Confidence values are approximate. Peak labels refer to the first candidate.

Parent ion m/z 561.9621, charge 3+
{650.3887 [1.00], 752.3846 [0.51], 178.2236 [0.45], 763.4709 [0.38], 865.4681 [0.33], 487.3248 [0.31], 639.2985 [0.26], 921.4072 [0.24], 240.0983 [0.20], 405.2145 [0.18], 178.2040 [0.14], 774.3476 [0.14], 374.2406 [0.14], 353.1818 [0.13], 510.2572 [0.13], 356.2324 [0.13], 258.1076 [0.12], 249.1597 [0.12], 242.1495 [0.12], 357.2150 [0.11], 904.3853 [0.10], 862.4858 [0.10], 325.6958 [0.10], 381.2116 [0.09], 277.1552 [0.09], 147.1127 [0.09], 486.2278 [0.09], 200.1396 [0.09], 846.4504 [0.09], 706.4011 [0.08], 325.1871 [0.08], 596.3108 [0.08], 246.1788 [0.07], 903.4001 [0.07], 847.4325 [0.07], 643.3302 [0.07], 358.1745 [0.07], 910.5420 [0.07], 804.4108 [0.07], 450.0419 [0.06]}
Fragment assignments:
m/z 147.1127: y1
m/z 246.1788: y2
m/z 374.2406: y3
m/z 487.3248: y4
m/z 650.3887: y5
m/z 325.6958: y5++
m/z 763.4709: y6
m/z 910.5420: y7
m/z 486.2278: b4
m/z 774.3476: b7
m/z 921.4072: b8
m/z 356.2324: y3-H2O
m/z 357.2150: y3-NH3
m/z 903.4001: b8-H2O
m/z 904.3853: b8-NH3
m/z 242.1495: internal LQ
m/z 249.1597: internal LY-CO
m/z 277.1552: internal LY
m/z 358.1745: internal DK(+114.04)
m/z 405.2145: internal YLQ
Peptide: GADK(+114.04)SSNFLYLQVK
How sure: 99%
Alternatives: nothing close
PTMs: a diglycine remnant of ubiquitin on K4; Mass error: +1.0 ppm; Cleavages seen: 8 of 13; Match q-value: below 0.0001; Source protein: Protein HTATIP2 (HTATIP2, Q9BUP3); Protein's organism: Homo sapiens; Precursor neutral mass: 1682.864 Da

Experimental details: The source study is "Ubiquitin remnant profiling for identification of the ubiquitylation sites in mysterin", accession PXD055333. Organism of origin: Homo sapiens. Protease used: trypsin. Spectra were recorded on Orbitrap Fusion Lumos using HCD fragmentation.